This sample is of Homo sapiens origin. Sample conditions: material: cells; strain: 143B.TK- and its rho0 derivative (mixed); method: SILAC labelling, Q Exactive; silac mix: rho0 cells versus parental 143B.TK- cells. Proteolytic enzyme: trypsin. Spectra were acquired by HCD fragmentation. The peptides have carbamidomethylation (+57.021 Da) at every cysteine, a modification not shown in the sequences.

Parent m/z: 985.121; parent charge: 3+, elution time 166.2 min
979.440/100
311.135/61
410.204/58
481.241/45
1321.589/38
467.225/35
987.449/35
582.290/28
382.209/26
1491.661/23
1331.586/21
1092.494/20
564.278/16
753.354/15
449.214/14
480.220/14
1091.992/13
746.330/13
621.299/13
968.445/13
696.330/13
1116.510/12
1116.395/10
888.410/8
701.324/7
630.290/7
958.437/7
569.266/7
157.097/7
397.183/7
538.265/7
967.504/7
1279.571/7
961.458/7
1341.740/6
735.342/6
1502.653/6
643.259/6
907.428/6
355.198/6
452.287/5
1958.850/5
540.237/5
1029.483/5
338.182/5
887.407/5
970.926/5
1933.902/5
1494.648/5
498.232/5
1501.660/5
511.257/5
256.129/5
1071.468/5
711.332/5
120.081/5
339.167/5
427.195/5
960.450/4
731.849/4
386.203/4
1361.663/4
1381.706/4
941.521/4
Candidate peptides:
  Q[Deamidated]AQVATGGGPGAPPGSQPDYSAAWAEYYR - 80%
  QAQVATGGGPGAPPGSQPDYSAAWAEYYR with an M+1 precursor - 10%
The 1 Da shift has two readings: isotope or deamidation.
Protein match: Far upstream element-binding protein 2 (KHSRP, Q92945)
Location: 655-683
Neutral mass: 2952.341 Da
Explained peaks for the first candidate:
- 979.44: y17++
- 311.14: b3-H2O
- 410.20: b4-H2O
- 481.24: b5-H2O
- 467.23: int(PPGSQ)
- 582.29: b6-H2O
- 1491.66: y12
- 1092.49: y20++ isotope
- 564.28: int(PPGSQP)
- 753.35: b9-H2O
- 1091.99: y20++
- 746.33: y12++
- 696.33: b8-H2O
- 1116.51: y9
- 701.32: y5
- 630.29: y4
- 958.44: y7
- 1279.57: y10
- 907.43: b11-H2O
- 1029.48: y8
- 338.18: y2
- 887.41: y6
- 970.93: y17-NH3++
- 339.17: int(PPGS)